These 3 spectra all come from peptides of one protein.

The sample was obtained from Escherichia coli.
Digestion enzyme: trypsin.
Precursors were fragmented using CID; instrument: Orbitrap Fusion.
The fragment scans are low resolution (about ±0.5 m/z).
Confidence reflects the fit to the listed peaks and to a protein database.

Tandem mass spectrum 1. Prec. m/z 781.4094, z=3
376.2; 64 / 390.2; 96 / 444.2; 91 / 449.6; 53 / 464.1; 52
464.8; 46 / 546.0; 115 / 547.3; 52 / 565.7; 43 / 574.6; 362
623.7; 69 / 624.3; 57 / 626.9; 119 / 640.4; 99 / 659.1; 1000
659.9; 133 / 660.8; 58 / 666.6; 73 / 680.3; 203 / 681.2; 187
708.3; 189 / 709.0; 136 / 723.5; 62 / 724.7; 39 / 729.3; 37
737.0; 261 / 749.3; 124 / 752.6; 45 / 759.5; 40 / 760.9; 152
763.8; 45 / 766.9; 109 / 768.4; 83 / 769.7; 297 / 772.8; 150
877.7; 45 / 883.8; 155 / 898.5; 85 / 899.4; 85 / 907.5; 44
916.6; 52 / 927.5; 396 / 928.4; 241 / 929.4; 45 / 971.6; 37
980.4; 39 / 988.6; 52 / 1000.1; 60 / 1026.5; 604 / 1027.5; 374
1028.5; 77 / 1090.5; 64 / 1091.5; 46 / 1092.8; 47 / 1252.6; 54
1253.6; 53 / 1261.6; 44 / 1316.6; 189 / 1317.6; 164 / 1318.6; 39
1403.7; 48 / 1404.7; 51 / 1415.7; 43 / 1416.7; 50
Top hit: [+229.1629]-TIPVEEQPEYPGNLELER
Probability correct: 99%
Alternative assignments: none close
Fragment matches: y8 (927.5); y9 (1090.5); y9(2+) (546.0); y11 (1316.6); y11(2+) (659.1); b2 (444.2); b4 (640.4); b6 (898.5); b7 (1026.5); b9 (1252.6); b9(2+) (626.9); b10 (1415.7); b10(2+) (708.3); b14(2+) (899.4); y8 M+1 (928.4); b7 M+1 (1027.5); y9 M+1 (1091.5); b9 M+1 (1253.6); y11 M+1 (1317.6)

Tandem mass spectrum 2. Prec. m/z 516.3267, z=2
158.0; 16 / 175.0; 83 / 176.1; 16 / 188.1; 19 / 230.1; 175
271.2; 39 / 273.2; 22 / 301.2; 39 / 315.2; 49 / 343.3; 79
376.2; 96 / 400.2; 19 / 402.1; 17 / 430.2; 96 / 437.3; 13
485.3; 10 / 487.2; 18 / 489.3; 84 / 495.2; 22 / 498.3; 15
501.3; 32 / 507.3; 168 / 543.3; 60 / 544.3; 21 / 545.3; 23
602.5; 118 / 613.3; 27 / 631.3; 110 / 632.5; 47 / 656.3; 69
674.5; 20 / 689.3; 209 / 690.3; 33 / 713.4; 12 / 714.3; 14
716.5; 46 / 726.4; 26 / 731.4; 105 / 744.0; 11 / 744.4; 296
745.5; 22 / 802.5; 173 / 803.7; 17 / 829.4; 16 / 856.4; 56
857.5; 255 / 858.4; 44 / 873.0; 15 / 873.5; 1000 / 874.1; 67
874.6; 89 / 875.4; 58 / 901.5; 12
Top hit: [+229.1629]-LGSGSILR
Probability correct: 99%
Alternative assignments: none close
Fragment matches: y1 (175.0); y5 (545.3); y5(2+) (273.2); y7 (689.3); b1 (343.3); b4 (544.3); b5 (631.3); b6 (744.4); b7 (857.5); y2-17 (271.2); b5-18 (613.3); b6-18 (726.4); a1 (315.2); prec-18(2+) (507.3); b5 M+1 (632.5); y7 M+1 (690.3); b6 M+1 (745.5); b7 M+1 (858.4)

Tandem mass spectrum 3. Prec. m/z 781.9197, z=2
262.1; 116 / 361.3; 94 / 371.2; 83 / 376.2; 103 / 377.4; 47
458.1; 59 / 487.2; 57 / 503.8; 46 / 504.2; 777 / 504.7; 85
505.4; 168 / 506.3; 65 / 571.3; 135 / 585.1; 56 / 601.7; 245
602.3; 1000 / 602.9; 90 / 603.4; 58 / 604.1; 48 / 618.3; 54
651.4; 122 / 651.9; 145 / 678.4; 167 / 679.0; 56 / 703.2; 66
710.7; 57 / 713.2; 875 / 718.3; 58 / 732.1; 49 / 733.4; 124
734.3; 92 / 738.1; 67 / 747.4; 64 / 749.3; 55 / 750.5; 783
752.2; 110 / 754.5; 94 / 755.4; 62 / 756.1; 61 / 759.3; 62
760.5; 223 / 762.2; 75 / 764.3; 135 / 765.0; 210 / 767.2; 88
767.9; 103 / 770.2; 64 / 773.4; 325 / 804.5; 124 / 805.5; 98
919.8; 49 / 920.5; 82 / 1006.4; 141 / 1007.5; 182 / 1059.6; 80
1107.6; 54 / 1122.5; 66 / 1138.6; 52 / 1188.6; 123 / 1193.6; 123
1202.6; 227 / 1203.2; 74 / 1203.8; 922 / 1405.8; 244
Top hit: FNVPVSDADIEK[+229.1629]
Probability correct: 99%
Alternative assignments: none close
Fragment matches: y1 (376.2); y3 (618.3); y4 (733.4); y5 (804.5); y7 (1006.4); y7(2+) (504.2); y9 (1202.6); y9(2+) (602.3); y10(2+) (651.4); b2 (262.1); b3 (361.3); b4 (458.1); b7 (759.3)

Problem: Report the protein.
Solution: Pyruvate dehydrogenase E1 component (aceE, P0AFG9).

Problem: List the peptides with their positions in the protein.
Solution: TIPVEEQPEYPGNLELER (63-80), FNVPVSDADIEK (425-436), LGSGSILR (730-737).

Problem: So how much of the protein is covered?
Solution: 38 of the 887 residues, or 4%.